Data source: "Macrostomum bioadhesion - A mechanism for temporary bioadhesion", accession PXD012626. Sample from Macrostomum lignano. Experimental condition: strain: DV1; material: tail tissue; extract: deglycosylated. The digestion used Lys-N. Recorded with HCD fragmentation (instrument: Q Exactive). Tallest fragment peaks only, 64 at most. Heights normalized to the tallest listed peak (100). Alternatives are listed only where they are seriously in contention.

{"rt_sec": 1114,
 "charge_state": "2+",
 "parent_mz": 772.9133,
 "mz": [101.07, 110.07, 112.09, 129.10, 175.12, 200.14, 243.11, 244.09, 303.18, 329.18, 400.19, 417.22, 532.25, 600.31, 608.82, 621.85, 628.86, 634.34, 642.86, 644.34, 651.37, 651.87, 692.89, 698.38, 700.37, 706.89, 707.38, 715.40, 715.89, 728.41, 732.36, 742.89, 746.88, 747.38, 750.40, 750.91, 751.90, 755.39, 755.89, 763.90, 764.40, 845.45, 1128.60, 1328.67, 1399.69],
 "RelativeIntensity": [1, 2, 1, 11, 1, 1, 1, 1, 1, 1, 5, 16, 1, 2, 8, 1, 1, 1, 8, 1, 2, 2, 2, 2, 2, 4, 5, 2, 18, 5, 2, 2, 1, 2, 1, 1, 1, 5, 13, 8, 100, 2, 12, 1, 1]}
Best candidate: KAESQRISLDRQN
Match confidence: 99%
Modifications: none; Precursor mass error: +3.5 ppm; Share of listed intensity explained: 71%; Cleavages seen: 8 of 12
Peaks accounted for:
417.22	y3 +RQN
532.25	y4 +D
732.36	y6 +SL
845.45	y7 +I
608.82	y10++ +SQR
200.14	b2 +KA
329.18	b3 +E
700.37	b6 +SQR
1128.60	b10
642.86	b11++ +R
706.89	b12++ +Q
243.11	y2-H2O
244.09	y2-NH3
400.19	y3-NH3
600.31	y10-NH3++
1399.69	y12-NH3
634.34	b11-NH3++
698.38	b12-NH3++
763.90	precursor-H2O++
764.40	precursor-NH3++
101.07	imm. Q
112.09	imm. R-NH3
707.38	b12++ isotope